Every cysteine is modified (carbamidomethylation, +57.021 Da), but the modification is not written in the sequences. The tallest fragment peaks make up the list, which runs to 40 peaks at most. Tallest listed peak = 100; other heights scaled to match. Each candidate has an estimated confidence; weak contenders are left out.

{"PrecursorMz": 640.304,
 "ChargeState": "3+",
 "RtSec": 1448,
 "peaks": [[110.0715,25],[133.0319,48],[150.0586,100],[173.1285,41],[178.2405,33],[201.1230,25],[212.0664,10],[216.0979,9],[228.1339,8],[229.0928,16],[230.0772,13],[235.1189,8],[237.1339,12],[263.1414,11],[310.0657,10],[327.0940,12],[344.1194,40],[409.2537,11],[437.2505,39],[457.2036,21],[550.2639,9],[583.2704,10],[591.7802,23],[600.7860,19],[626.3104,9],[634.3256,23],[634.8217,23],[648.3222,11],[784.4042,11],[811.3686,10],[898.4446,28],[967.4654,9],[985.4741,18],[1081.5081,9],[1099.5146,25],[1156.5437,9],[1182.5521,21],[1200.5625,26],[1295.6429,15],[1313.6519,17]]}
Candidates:
  SIVHPSYNSNTLNNDIM, probability 99%
PTMs: none
Matched intensity: 76%
Bond coverage: 10 of 16
Protein match: Serine protease 1 (PRSS1, P00760)
Location: 93-109
Measured neutral mass: 1917.890 Da
Order not fixed by the main ion series: S1-I2, V3-H4, P5-Y7, N13-D15
Identified fragments:
110.0715 → imm. H
150.0586 → y1
173.1285 → a2
201.1230 → b2
216.0979 → int. NT
228.1339 → int. LN
229.0928 → int. NN
230.0772 → int. ND
235.1189 → int. HP
237.1339 → int. VH
263.1414 → y2
344.1194 → int. NND
409.2537 → a4
437.2505 → b4
457.2036 → int. LNND
550.2639 → b10(2+)
591.7802 → b11-H2O(2+)
600.7860 → b11(2+)
648.3222 → b12-H2O(2+)
784.4042 → b7
898.4446 → b8
967.4654 → b9-H2O
985.4741 → b9
1081.5081 → b10-H2O
1099.5146 → b10
1182.5521 → b11-H2O
1200.5625 → b11
1295.6429 → b12-H2O
1313.6519 → b12

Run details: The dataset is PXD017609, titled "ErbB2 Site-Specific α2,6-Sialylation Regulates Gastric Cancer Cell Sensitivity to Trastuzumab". The sample comes from Homo sapiens. Recorded for this sample: material: ErbB2 immunoprecipitate, gel band. The digest was prepared with trypsin. Instrument: Orbitrap Fusion, HCD.